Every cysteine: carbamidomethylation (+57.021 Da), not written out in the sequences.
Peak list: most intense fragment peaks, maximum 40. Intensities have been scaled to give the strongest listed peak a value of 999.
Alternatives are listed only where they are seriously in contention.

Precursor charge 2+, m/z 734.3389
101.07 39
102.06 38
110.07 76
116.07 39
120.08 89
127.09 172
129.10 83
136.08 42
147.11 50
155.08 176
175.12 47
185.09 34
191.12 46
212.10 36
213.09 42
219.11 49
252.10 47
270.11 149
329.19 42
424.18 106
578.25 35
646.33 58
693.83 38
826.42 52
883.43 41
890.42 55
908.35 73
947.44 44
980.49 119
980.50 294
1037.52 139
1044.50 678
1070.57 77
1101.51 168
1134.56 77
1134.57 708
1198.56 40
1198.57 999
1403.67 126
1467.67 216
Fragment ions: 175.12 [y1 +R] | 329.19 [y3 +GP] | 646.33 [y6 +GLM(+15.99)] | 890.42 [y8 +PM(+15.99)] | 947.44 [y9 +G] | 1044.50 [y10 +P] | 1101.51 [y11 +G] | 1198.57 [y12 +P] | 155.08 [b2 +GP] | 270.11 [b3 +D] | 424.18 [b5 +PG] | 980.50 [y10-CH4SO] | 1037.52 [y11-CH4SO] | 1134.57 [y12-CH4SO] | 252.10 [b3-H2O] | 127.09 [a2] | 1467.67 [precursor] | 185.09 [int. PD-CO] | 212.10 [int. GPG] | 213.09 [int. PD]
Candidate sequences:
1. GPDPGPGPM(+15.99)GLM(+15.99)GPR	high
Mods: oxidation on M9 and oxidation on M12; Calculated monoisotopic mass: 1466.6646 Da; Precursor error: -0.9 ppm; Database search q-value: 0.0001; Protein match: Collagen alpha-2(I) chain isoform X1 (col1a2, Q6IQX2); Protein's organism: Danio rerio; Residues whose order the peaks leave open: G1-P2, P8-M9, G10-M12, G13-P14

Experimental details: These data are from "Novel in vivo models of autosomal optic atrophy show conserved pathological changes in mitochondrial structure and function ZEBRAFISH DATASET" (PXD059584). This one is from Danio rerio. Conditions of this sample: material: larval heads. Protease for the digest: trypsin. Measurements were performed with Q Exactive as the instrument. Charge deconvolution was applied to those fragments whose charge was readable.